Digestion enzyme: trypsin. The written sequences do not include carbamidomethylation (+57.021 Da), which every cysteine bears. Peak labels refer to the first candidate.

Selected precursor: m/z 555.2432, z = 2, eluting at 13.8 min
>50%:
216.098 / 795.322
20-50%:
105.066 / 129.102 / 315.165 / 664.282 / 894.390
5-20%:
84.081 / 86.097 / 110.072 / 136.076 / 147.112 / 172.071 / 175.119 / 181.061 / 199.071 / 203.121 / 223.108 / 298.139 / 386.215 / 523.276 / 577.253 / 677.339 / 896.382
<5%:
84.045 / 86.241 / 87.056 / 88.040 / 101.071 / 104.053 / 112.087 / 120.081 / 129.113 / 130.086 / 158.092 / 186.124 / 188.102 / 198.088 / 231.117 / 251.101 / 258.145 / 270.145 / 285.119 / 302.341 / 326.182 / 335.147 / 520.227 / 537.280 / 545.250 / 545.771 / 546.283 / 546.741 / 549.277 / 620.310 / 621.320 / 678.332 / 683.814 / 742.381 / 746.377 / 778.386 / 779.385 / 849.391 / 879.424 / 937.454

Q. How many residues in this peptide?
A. Length: 10 residues.

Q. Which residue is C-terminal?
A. Arginine, R.

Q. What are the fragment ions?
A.
mz,ion
175.12,y1 +R
335.15,y2 +C
520.23,y4 +NA
577.25,y5 +G
664.28,y6 +S
795.32,y7 +M
894.39,y8 +V
216.10,b2 +SQ
315.17,b3 +V
158.09,y1-NH3
198.09,b2-H2O
199.07,b2-NH3
298.14,b3-NH3
188.10,a2
172.07,int GN
203.12,int VM-CO
231.12,int VM
84.05,Imm-Q-NH3
87.06,Imm-N
101.07,Imm-Q
104.05,Imm-M
112.09,Imm-R-NH3
129.11,Imm-R

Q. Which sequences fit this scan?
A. SQVMSGNACR
Confidence: high

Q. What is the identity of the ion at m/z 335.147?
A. m/z 335.147 is identified as y2, representing the last 2 residues (CR), charge 1+.

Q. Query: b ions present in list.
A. b2 and b3.